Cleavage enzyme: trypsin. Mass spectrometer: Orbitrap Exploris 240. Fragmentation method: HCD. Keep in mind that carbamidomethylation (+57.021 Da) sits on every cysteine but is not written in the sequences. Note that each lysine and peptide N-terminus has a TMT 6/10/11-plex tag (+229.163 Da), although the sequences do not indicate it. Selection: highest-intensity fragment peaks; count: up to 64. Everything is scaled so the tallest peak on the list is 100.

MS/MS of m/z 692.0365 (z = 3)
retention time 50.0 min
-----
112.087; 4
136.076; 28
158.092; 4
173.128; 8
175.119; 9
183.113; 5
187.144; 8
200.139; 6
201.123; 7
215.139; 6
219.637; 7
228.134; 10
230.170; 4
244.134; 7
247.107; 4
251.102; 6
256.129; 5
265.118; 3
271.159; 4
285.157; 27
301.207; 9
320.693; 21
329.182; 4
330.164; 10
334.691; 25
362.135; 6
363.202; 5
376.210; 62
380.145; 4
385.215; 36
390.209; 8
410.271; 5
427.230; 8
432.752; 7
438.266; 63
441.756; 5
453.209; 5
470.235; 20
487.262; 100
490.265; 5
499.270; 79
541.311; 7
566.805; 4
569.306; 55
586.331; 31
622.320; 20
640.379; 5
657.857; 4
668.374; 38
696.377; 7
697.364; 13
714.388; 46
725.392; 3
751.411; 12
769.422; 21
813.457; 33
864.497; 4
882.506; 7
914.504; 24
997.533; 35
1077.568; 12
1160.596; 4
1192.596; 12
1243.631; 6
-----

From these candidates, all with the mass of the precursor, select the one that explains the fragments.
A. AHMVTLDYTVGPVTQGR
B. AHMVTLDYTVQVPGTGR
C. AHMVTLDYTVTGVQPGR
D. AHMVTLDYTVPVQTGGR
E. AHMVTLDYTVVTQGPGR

B fits best. The b and y ions that match come to 21 for A, 24 for B, 20 for C, 21 for D and 20 for E.

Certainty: 0.99
Fragment annotation: R-NH3 immonium = 112.087, Y immonium = 136.076, y1-NH3 = 158.092, internal VT-CO = 173.128, y1 = 175.119, internal VT-H2O = 183.113, internal TL-CO = 187.144, internal VQ-CO = 200.139, internal VT = 201.123, internal TL = 215.139, b2++ = 219.637, internal VQ = 228.134, whole tag = 230.170, y5++ = 244.134, internal YT-H2O = 247.107, internal PGT = 256.129, internal YT = 265.118, b3++ = 285.157, b1 = 301.207, internal TVQ = 329.182, internal TLD = 330.164, b4++ = 334.691, internal DYT-H2O = 362.135, b5-H2O++ = 376.210, internal DYT = 380.145, b5++ = 385.215, y4 = 390.209, a2 = 410.271, b6-H2O++ = 432.752, b2 = 438.266, b6++ = 441.756, y5-NH3 = 470.235, y5 = 487.262, b7-H2O++ = 490.265, b7++ = 499.270, a3 = 541.311, b3 = 569.306, y6 = 586.331, b9-H2O++ = 622.320, a4 = 640.379, b4 = 668.374, y7-H2O = 696.377, y7-NH3 = 697.364, y7 = 714.388, b5-H2O = 751.411, b5 = 769.422, y8 = 813.457, b6-H2O = 864.497, b6 = 882.506, y9 = 914.504, b7 = 997.533, y10 = 1077.568, b8 = 1160.596, y11 = 1192.596, b9-H2O = 1243.631